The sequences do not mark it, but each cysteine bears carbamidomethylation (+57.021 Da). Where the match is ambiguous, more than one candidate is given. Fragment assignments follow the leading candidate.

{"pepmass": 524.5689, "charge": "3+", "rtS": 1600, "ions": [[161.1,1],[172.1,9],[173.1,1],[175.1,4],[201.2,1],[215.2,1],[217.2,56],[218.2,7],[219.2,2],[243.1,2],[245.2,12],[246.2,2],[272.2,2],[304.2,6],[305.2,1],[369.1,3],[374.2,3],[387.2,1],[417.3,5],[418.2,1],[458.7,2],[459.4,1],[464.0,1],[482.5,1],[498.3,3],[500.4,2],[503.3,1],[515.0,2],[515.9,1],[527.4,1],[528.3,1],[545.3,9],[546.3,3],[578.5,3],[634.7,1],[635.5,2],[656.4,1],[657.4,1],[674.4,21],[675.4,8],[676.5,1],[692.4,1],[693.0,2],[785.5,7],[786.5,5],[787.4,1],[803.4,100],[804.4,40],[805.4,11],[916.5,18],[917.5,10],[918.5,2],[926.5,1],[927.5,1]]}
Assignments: y1 +R 175.1 | y2 +P 272.2 | y4 +PE 498.3 | y5 +H 635.5 | y9(2+) 578.5 | b3 +GMD 304.2 | b4 +I 417.3 | b4 isotope 418.2
Rank 1: GMDINNEYHPEPR
Match confidence: 90%
Lower-ranked matches: none found
Modifications: none | Molecular formula: C66H98N20O23S | Calculated monoisotopic mass: 1570.6834 Da | Matched intensity: 7% | Neutral mass: 1570.685 Da | Order not fixed by the main ion series: G1-D3, N5-Y8, P10-E11

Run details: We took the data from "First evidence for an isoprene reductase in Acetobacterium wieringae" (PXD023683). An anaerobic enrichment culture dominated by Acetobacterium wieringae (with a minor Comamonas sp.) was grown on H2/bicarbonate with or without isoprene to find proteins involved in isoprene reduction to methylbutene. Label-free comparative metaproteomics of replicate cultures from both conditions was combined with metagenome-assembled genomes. Digest: trypsin. How were the spectra acquired? On Orbitrap Fusion Lumos, using HCD. MS2 resolution: low (0.5 m/z tolerance).